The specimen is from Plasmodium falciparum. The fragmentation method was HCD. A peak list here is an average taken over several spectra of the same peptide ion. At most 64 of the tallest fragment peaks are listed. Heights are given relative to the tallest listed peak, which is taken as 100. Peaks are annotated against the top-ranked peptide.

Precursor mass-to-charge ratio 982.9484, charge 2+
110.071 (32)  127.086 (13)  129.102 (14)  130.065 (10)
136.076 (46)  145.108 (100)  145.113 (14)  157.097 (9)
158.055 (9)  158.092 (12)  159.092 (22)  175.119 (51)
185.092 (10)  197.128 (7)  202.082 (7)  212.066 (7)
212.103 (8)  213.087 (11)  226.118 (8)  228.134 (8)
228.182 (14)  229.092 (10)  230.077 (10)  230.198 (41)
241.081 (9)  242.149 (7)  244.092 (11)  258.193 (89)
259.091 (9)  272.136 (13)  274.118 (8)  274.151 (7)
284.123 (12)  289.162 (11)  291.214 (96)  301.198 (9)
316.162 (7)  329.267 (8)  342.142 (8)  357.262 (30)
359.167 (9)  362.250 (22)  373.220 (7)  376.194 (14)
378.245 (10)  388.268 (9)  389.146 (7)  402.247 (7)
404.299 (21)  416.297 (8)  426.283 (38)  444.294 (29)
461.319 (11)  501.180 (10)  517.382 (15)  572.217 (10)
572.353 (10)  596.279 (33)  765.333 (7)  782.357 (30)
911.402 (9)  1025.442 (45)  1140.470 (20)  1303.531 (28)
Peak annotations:
mz,ion
175.12,y1 +R
289.16,y2 +N
376.19,y3 +S
596.28,y5 +GY
258.19,b1 +[iTRAQ4plex]-L
357.26,b2 +V
444.29,b3 +S
158.09,y1-NH3
272.14,y2-NH3
359.17,y3-NH3
426.28,b3-H2O
230.20,a1
329.27,a2
416.30,a3
389.15,int(EW[Oxidation]G)
136.08,Y immonium
159.09,W immonium
145.11,cleaved tag
Possible sequences:
1) [iTRAQ4plex]-LVSW[Oxidation]YDNEW[Oxidation]GYSNR, confident
Matched intensity: 46%; Stretches of unproven order: W4-W9, G10-Y11